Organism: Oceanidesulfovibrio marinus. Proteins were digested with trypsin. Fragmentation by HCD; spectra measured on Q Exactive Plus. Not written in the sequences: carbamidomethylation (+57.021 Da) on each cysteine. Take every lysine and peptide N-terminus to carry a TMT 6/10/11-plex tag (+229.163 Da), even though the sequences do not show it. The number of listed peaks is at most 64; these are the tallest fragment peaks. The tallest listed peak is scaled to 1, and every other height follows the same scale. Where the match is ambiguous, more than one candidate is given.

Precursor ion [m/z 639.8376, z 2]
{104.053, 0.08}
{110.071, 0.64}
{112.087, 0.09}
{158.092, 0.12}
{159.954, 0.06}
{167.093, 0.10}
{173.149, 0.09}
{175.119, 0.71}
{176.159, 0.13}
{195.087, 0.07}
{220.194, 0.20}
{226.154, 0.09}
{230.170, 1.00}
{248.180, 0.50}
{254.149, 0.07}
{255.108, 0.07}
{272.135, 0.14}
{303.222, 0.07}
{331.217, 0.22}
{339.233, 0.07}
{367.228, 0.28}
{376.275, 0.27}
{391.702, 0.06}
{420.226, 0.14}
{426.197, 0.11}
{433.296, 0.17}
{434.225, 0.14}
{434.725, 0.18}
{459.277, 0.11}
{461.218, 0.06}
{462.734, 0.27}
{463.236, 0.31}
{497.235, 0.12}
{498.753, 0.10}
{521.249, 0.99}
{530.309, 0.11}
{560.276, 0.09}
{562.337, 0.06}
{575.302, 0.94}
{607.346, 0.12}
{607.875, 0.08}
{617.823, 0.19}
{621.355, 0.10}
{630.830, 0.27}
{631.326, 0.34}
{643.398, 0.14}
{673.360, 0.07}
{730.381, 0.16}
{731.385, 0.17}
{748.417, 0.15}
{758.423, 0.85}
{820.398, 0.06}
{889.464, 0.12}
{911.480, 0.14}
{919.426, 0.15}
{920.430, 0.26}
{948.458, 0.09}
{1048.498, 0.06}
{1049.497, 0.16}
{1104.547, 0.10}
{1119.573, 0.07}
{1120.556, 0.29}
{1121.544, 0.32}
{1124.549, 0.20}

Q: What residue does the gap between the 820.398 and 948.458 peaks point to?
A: The observed gap, 128.060, agrees with the residue mass of glutamine (Q), 128.059.

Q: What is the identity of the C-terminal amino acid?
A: R, that is, arginine.

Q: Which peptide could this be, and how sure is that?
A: TQALDMTNR
ID confidence: firm, 99%

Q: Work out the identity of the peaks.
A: 230.170 cleaved tag, 521.249 y4, 758.423 b5, 175.119 y1, 631.326 parent-17^2, 630.830 parent-18^2, 331.217 b1, 643.398 b4, 272.135 y2-17, 158.092 y1-17, 889.464 b6, 530.309 b3, 459.277 b2, 1104.547 b8, 112.087 immonium R-17, 948.458 y8, 104.053 immonium M, 303.222 a1, 820.398 y7

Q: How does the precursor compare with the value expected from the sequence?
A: The m/z should be 639.8373 in theory, so the error is +0.4 ppm.

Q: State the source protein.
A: Response regulatory domain-containing protein (DQK91_21285, A0A6P1ZEE5), residues 154 to 162 (not unique: other genes encoding it, 1).

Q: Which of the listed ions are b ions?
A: b1, b2, b3, b4, b5, b6 and b8.

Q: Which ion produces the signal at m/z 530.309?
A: What appears at m/z 530.309 is b3, namely the first 3 residues (TQA), charge 1+.